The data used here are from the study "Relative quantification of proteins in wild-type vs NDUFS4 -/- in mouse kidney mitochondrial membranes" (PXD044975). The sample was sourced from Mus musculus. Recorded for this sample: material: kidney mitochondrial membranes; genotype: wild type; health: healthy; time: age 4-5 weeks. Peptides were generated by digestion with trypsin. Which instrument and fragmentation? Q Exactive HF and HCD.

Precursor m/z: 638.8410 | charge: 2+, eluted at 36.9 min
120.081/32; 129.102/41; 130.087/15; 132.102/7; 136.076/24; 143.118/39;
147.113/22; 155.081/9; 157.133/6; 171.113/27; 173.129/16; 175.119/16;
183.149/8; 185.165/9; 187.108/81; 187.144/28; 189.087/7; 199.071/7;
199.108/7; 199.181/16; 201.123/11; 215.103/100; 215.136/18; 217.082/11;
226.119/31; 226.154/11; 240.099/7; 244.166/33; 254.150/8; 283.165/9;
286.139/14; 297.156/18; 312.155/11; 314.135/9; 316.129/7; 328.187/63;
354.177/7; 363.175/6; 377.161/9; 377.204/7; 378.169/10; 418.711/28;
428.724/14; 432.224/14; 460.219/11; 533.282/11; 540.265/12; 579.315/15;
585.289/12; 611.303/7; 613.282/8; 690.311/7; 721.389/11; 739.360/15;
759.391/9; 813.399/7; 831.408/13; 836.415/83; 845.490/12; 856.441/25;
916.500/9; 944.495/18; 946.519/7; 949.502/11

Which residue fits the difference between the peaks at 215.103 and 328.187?
The gap comes to 113.084. The residue that fits is leucine or isoleucine (L/I), residue mass 113.084.

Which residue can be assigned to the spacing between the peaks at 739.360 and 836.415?
The residue matching the gap of 97.055 is proline (P), residue mass 97.053.

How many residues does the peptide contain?
Number of residues: 12.

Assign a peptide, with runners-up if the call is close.
DVILPGAAYTEK
Confidence: very strong

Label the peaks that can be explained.
129.102  y1-H2O
130.087  y1-NH3
136.076  immonium Y
147.113  y1
187.108  a2
215.103  b2
226.119  int. PGA
297.156  int. PGAA
328.187  b3
377.204  y3
418.711  y8++
460.219  int. PGAAY
540.265  y4
611.303  y5
739.360  y7
836.415  y8
949.502  y9

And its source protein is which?
NADH-ubiquinone oxidoreductase 75 kDa subunit, mitochondrial (Ndufs1, Q91VD9), residues 581 to 592.